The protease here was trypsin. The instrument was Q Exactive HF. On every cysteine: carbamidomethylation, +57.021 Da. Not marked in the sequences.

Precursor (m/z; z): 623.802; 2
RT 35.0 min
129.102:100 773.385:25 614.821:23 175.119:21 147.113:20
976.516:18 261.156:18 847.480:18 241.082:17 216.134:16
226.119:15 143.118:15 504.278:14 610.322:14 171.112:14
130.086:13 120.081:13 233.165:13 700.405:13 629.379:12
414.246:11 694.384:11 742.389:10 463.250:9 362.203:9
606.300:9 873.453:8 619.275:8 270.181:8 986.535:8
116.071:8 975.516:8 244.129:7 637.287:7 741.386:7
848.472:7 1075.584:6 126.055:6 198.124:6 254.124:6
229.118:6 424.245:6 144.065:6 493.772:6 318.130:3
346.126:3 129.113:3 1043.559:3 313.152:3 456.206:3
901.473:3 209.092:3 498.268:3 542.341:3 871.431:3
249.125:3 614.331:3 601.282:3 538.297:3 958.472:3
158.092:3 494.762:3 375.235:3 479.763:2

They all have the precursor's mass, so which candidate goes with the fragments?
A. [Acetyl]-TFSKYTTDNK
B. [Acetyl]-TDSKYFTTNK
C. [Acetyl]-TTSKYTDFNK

The answer is B.

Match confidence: 99%
Peak annotations:
  116.071 a1
  120.081 imm F
  129.102 y1-H2O
  130.086 y1-NH3
  144.065 b1
  147.113 y1
  241.082 b2-H2O
  244.129 y2-NH3
  261.156 y2
  318.130 a3
  346.126 b3
  362.203 y3
  456.206 b4-H2O
  463.250 y4
  494.762 y8++
  610.322 y5
  619.275 b5-H2O
  637.287 b5
  773.385 y6
  901.473 y7
Likely co-fragmented peptide: GIVEFASKPAAR/2 at m/z 623.35, with b2 171.112, y1 175.119, b3 270.181, y4 414.246, y5 542.341, y8 847.480, y9 976.516, y10 1075.584